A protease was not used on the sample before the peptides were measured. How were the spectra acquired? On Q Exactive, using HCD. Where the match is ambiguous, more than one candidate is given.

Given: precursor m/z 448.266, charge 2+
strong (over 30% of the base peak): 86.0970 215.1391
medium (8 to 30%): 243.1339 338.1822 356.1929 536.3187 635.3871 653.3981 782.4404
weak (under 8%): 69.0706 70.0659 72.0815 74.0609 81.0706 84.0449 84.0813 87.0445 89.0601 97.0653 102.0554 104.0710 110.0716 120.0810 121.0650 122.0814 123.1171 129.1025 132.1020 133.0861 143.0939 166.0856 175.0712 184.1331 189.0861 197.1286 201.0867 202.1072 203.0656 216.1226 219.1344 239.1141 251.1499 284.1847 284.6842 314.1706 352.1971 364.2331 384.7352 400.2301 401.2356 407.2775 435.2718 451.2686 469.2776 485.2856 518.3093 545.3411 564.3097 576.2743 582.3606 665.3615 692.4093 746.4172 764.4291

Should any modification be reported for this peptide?
No, none to report.

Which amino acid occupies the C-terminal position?
Leucine or isoleucine [L/I].

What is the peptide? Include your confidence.
1. LEAILHSL, 90%
2. IEALLHTV, 5%
More than one peptide fits the precursor and some of the fragments.

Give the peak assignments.
132.1020 is y1 +L, 219.1344 is y2 +S, 356.1929 is y3 +H, 469.2776 is y4 +L, 582.3606 is y5 +I, 653.3981 is y6 +A, 782.4404 is y7 +E, 243.1339 is b2 +LE, 314.1706 is b3 +A, 764.4291 is b7, 338.1822 is y3-H2O, 451.2686 is y4-H2O, 635.3871 is y6-H2O, 746.4172 is b7-H2O, 215.1391 is a2, 201.0867 is EA internal, 251.1499 is LH internal, 364.2331 is ILH internal, 435.2718 is AILH internal, 84.0449 is imm. E-H2O, 86.0970 is imm. L/I, 102.0554 is imm. E, 110.0716 is imm. H

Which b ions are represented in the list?
b2, b3 and b7.

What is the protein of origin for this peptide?
Laminin subunit gamma-3 (LAMC3, Q9Y6N6), residues 1560 to 1567.